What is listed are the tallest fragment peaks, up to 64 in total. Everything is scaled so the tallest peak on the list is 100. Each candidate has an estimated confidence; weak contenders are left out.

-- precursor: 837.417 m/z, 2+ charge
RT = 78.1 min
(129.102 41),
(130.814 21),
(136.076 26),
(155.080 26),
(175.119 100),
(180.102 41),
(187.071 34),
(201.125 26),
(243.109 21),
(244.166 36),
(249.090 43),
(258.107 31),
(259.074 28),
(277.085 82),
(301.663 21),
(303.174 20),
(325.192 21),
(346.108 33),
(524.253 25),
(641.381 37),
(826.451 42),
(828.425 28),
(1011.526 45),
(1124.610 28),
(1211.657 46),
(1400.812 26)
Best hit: M[+15.9949]ESVSLGQGQGPIAQR
Probability correct: 99%
Modified residues: oxidation on M1
Bond coverage: 8 of 15
Matched peaks: 175.119 (y1), 277.085 (b2), 1211.657 (y12), 1011.526 (y10), 249.090 (a2), 826.451 (y8), 641.381 (y6), 346.108 (b3-H2O), 1124.610 (y11), 828.425 (prec-H2O 2+), 259.074 (b2-H2O), 201.125 (internal SL), 155.080 (internal GP), 243.109 (internal GQG), 303.174 (y2)

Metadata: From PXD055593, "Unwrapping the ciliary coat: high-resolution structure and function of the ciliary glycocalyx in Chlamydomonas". Species: Chlamydomonas reinhardtii. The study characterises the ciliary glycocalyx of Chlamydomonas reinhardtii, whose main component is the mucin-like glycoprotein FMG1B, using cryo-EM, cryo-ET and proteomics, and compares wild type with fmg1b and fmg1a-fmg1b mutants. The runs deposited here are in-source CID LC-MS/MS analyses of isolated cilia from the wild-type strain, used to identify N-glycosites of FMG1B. Sample conditions: strain: M32; genotype: wild type; material: isolated cilia. Peptides were generated by digestion with trypsin. Precursors were fragmented using HCD; instrument: Q Exactive HF.